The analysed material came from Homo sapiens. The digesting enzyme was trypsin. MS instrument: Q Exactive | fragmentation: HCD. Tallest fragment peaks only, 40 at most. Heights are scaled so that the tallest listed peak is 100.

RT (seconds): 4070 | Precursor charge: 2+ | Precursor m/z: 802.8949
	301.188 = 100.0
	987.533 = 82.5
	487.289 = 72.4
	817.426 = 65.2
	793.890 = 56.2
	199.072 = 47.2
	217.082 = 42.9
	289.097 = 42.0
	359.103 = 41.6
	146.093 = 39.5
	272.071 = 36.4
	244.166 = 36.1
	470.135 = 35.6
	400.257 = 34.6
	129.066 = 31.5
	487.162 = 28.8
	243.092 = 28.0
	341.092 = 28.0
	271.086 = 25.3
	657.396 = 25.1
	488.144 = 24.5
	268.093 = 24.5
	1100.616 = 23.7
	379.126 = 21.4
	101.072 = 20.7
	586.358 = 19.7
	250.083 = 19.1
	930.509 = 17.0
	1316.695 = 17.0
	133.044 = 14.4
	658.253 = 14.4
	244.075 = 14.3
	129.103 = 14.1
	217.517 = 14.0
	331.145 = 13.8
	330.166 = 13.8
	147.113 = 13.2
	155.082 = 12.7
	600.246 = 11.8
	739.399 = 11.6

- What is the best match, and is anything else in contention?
  - QC(cam)SELGIC(cam)AVSVGPK, probability 0.99

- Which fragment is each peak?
  101.072: a1
129.103: y1-H2O
133.044: imm(C(cam))
147.113: y1
155.082: int GP
199.072: int SE-H2O
217.082: int SE
244.166: y2
271.086: b2-H2O
272.071: b2-NH3
289.097: b2
301.188: y3
330.166: int SEL
331.145: int GIC(cam)
359.103: b3-NH3
400.257: y4
487.162: b4-H2O
487.289: y5
488.144: b4-NH3
586.358: y6
600.246: b5-H2O
657.396: y7
658.253: b6-NH3
793.890: precursor-H2O++
817.426: y8
930.509: y9
987.533: y10
1100.616: y11
1316.695: y13

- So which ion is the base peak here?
  m/z 301.188, ion y3, the last 3 residues (GPK), charge 1+.

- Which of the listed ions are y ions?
  y1, y2, y3, y4, y5, y6, y7, y8, y9, y10, y11 and y13.

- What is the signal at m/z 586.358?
  The ion y6 gives the peak at m/z 586.358; it corresponds to the last 6 residues (VSVGPK), charge 1+.

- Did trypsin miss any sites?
  No site was missed.